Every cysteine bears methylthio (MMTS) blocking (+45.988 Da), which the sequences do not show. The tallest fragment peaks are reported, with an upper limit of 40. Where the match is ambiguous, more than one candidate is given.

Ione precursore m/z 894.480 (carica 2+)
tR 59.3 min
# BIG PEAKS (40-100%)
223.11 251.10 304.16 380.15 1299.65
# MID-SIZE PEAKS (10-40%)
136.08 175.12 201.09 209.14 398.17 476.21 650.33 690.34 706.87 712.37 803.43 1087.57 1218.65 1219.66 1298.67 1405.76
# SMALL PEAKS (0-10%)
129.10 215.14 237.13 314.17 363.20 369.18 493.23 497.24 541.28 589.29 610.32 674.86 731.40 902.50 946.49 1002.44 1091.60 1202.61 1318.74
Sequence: EALASVGAQDAISLVSTR (possible)
Fragment annotation:
y1 175.12
b2 201.09
b3 314.17
y3 363.20
b7-H2O 610.32

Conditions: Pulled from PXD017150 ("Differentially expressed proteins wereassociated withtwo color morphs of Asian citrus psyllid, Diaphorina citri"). The sample comes from Diaphorina citri. Whole psyllids cryoground, TCA/acetone precipitation, urea/TEAB resuspension, DTT reduction, MMTS alkylation, trypsin digestion, MCX SPE cleanup; LC-MS/MS on a Q Exactive. Digestion: trypsin. Instrument = Q Exactive.